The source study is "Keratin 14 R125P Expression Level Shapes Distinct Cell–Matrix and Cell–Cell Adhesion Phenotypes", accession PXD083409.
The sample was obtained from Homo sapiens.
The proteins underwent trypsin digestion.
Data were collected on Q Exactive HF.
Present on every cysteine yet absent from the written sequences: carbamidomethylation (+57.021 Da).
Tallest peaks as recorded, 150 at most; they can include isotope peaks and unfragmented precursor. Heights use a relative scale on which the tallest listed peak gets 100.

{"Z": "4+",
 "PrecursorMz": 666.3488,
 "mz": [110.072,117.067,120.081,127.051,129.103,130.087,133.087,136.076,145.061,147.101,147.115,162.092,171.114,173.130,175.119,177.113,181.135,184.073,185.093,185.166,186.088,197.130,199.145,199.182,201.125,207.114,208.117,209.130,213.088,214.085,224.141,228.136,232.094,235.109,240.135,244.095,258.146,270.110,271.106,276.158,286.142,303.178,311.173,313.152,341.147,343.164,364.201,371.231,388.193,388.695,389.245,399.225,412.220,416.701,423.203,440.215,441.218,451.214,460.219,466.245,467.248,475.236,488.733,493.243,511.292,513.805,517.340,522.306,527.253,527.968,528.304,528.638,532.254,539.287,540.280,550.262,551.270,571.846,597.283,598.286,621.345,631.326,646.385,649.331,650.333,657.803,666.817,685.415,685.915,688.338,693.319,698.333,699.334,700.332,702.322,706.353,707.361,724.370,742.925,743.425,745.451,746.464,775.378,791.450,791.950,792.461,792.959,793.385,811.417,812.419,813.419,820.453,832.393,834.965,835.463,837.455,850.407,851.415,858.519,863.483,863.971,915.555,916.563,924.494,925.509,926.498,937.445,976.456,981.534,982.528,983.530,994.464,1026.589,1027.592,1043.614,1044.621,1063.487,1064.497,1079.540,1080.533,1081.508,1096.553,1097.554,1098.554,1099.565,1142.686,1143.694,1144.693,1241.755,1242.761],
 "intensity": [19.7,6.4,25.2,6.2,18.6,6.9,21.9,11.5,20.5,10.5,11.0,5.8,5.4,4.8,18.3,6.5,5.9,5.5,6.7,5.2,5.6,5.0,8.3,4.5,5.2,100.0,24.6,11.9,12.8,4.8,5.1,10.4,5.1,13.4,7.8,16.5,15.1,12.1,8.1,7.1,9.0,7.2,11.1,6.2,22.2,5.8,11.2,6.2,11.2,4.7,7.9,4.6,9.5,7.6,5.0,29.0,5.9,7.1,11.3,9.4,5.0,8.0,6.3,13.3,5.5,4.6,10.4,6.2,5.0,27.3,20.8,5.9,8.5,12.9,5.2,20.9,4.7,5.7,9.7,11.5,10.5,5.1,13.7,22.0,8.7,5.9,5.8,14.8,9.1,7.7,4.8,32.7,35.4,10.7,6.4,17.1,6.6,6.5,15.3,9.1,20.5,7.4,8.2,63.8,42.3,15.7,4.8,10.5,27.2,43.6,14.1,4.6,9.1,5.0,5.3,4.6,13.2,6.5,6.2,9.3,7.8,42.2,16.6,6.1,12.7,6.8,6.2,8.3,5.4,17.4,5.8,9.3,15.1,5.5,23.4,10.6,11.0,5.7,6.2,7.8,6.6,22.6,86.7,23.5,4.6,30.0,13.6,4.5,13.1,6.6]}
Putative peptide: (ac)-ALHEGVGSGSGSPDGAVVQGLVEKLEK
Match confidence: 85%
Modified residues: acetylation on the N-terminus
Molecular formula: C114H188N32O41
Theoretical neutral mass: 2661.3610 Da
Precursor error: +1.9 ppm
Share of listed intensity explained: 57%
Bonds covered: 23 of 26
Species: Homo sapiens
Peaks accounted for: y1 (147.12), y2 (276.16), y3 (389.25), y4 (517.34), y5 (646.39), y6 (745.45), y7 (858.52), y8 (915.56), y9 (1043.61), y9^2 (522.31), y10 (1142.69), y10^2 (571.85), y11 (1241.76), y13^2 (685.42), y14^2 (742.93), y15^2 (791.45), y15^3 (527.97), y16^2 (834.97), y17^2 (863.48), b3 (364.20), b4 (493.24), b5 (550.26), b6 (649.33), b7 (706.35), b8 (793.39), b9 (850.41), b10 (937.45), b11 (994.46), b12 (1081.51), y1-H2O (129.10), y1-NH3 (130.09), y2-H2O (258.15), y3-H2O (371.23), y9-NH3 (1026.59), y9-NH3^2 (513.81), y19-H2O^2 (926.50), b2-H2O (209.13), b4-H2O (475.24), b5-H2O (532.25), b6-H2O (631.33), b7-H2O (688.34), b8-H2O (775.38), b8-H2O^2 (388.19), b9-H2O (832.39), b9-H2O^2 (416.70), b10-H2O^2 (460.22), b11-H2O (976.46), b11-H2O^2 (488.73), b12-H2O (1063.49), b16-H2O^2 (702.32), a2 (199.15), int(GS-CO) (117.07), int(GS-H2O) (127.05), int(GS) (145.06), int(AV) (171.11), int(SP) (185.09), int(QG) (186.09), int(PD) (213.09), int(SGS-H2O) (214.09), int(VQ) (228.14), int(SGS) (232.09), int(DGA) (244.10), int(PDG) (270.11), int(EGV) (286.14), int(PDGA) (341.15), int(EGVG) (343.16), int(GLVE) (399.23), int(HEGV) (423.20), int(PDGAV) (440.22), int(PDGAVV) (539.29), imm. H (110.07), b8-H2O^2 isotope (388.70), int(PDGAV) isotope (441.22), y15^3 isotope (528.30), y15^3 2nd isotope (528.64), b5 isotope (551.27), b6 isotope (650.33), y13^2 isotope (685.92), b7 isotope (707.36), y14^2 isotope (743.43), y15^2 isotope (791.95), y16^2 isotope (835.46), b9 isotope (851.42), y8 isotope (916.56), y9-NH3 isotope (1027.59), y9 isotope (1044.62), b12-H2O isotope (1064.50), y10 isotope (1143.69), y10 2nd isotope (1144.69), y11 isotope (1242.76)